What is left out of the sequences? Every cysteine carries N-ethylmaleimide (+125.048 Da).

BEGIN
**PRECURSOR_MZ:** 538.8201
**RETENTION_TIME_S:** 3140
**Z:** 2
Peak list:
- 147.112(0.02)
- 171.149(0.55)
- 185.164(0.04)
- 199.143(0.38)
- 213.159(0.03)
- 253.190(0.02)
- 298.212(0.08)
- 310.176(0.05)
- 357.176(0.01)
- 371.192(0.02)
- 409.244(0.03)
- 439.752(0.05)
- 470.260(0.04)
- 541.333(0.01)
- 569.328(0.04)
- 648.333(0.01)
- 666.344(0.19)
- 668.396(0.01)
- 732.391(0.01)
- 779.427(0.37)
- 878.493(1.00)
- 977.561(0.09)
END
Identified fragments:
147.112	y1 +K
310.176	y2 +Y
409.244	y3 +V
666.344	y5 +EQ
779.427	y6 +L
878.493	y7 +V
439.752	y7^2
977.561	y8 +V
199.143	b2 +VV
298.212	b3 +V
668.396	b6 +LEQ
648.333	y5-H2O
171.149	a2
185.164	internal VL-CO
213.159	internal VL
357.176	internal EQV
371.192	internal LEQ
470.260	internal VLEQ
Ranked matches:
1. VVVLEQVYK (0.99)
PTMs: none
Precursor error: -1.9 ppm
Explained intensity: 97%
Backbone bonds with an ion: 7 of 8
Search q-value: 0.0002
Residues the ladder does not order: E5-Q6

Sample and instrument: Organisms in this study: Yarrowia lipolytica and Rhodotorula toruloides. Recorded for this sample: strain: IFO0880; material: cells; method: label-free data-dependent acquisition, Orbitrap Fusion Lumos. The sample was digested using trypsin. Fragment ions were generated by HCD.